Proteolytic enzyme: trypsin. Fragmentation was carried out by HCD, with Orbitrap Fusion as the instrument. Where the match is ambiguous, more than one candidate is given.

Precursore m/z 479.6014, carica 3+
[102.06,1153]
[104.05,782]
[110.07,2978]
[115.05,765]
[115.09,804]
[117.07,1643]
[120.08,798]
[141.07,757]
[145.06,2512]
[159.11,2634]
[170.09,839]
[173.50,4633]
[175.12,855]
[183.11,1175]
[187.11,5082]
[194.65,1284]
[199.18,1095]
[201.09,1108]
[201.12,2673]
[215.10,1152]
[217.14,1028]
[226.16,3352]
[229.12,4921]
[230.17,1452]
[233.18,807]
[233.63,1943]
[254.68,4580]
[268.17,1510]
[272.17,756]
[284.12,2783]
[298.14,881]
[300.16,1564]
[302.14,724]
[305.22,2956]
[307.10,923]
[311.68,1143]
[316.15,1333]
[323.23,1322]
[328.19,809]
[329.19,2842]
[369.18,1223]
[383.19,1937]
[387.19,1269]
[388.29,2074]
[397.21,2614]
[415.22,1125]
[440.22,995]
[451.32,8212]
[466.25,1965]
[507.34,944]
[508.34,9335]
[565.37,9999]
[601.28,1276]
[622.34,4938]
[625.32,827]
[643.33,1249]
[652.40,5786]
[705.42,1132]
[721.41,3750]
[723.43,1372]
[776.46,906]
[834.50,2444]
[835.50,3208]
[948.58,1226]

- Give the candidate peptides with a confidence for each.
  #1 IDVSVEAASGGK(+304.21), 0.99

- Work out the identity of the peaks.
  imm. E 102.06, internal-GG 115.05, internal-SG-28 117.07, internal-SG 145.06, internal-VS-28 159.11, internal-VS 187.11, internal-EA 201.09, a2 201.12, internal-DV 215.10, y1(2+) 226.16, b2 229.12, y2(2+) 254.68, internal-DVS-18 284.12, internal-SVE-18 298.14, internal-VEA 300.16, internal-DVS 302.14, tag ion 305.22, internal-SVE 316.15, b3 328.19, internal-SVEA 387.19, b4-18 397.21, b4 415.22, y1 451.32, y2 508.34, y3 565.37, b6-18 625.32, b6 643.33, y4 652.40, y5-18 705.42, y5 723.43, y6-18 776.46

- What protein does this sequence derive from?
  Dihydrolipoyl dehydrogenase, mitochondrial (Dld, O08749), residues 289 to 300.

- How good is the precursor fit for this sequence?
  Computed m/z 479.6020, giving -1.4 ppm error.

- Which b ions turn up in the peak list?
  b2, b3, b4 and b6.

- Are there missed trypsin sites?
  Missed sites: 0.